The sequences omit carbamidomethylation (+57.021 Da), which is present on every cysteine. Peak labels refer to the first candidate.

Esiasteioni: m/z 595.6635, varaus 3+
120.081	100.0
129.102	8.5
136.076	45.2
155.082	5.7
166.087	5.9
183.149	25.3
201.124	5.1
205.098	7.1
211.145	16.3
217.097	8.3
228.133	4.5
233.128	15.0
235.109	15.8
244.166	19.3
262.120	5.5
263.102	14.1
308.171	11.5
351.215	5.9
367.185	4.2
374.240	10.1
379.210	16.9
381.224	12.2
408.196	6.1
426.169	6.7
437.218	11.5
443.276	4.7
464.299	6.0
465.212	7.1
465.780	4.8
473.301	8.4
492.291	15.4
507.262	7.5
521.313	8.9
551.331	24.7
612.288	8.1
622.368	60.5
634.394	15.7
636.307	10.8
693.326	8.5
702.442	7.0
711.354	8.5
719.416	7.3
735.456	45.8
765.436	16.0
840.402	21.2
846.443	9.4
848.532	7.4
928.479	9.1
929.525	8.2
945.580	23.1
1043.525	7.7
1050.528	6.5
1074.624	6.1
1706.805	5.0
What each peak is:
mz,ion
120.081,imm F
129.102,y1-H2O
136.076,imm Y
155.082,int. GP
183.149,int. PL-CO
205.098,b2
211.145,int. PL
244.166,y2
308.171,int. GLH
379.210,int. AGLH
381.224,y3
408.196,int. PYF
437.218,a4
465.212,b4
473.301,y9++
507.262,int. PYFV
551.331,y5
612.288,b5
622.368,y6
636.307,int. PYFVE
693.326,b6-H2O
711.354,b6
735.456,y7
840.402,b7
848.532,y8
945.580,y9
1050.528,b9
1074.624,y10
ID: FGPYFVEPLIAGLHPK [99%]
Modifications: none
Calculated mass: 1783.9661 Da
Error: +1.4 ppm
Measured neutral mass: 1783.969 Da

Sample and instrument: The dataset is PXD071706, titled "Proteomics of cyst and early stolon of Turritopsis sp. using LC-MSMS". The sample: organism: Turritopsis sp; material: early stolon; treatment: mechanical injury. Cleaved with trypsin. Instrument and fragmentation method: LTQ Orbitrap, HCD.